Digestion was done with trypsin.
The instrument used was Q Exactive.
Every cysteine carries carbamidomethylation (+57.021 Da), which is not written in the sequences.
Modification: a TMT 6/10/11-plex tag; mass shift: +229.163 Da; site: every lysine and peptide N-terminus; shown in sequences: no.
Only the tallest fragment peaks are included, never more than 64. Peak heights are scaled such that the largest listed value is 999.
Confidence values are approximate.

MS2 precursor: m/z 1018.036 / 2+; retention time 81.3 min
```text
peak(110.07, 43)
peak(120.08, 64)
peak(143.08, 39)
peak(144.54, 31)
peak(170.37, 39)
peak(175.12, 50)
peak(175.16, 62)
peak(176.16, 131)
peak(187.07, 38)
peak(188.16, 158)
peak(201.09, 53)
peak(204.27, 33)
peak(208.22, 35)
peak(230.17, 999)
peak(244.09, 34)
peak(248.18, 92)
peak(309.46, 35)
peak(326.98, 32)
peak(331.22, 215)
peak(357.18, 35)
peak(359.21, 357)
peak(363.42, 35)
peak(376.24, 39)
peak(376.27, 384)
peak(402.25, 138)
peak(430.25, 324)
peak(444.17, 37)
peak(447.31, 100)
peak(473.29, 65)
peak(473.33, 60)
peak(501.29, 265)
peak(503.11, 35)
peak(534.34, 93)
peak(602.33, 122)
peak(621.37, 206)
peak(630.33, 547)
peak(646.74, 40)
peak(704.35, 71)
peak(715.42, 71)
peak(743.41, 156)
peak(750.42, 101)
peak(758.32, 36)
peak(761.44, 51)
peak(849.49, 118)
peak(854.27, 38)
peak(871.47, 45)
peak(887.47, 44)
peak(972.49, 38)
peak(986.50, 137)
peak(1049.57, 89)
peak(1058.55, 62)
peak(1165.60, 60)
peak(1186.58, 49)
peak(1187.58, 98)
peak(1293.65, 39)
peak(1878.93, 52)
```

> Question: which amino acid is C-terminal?
Lysine, i.e. K.

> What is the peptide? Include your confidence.
EAAELQDAEVESSAK
P(correct): 0.99

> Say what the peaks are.
143.08  internal AA
187.07  internal DA
201.09  internal AE
230.17  intact tag
244.09  internal QD
331.22  a1
357.18  internal LQD
359.21  b1
376.27  y1
402.25  a2
430.25  b2
444.17  internal QDAE
447.31  y2
473.29  a3
501.29  b3
534.34  y3
602.33  a4
621.37  y4
630.33  b4
715.42  a5
743.41  b5
750.42  y5
849.49  y6
871.47  b6
986.50  b7
1049.57  y8
1186.58  b9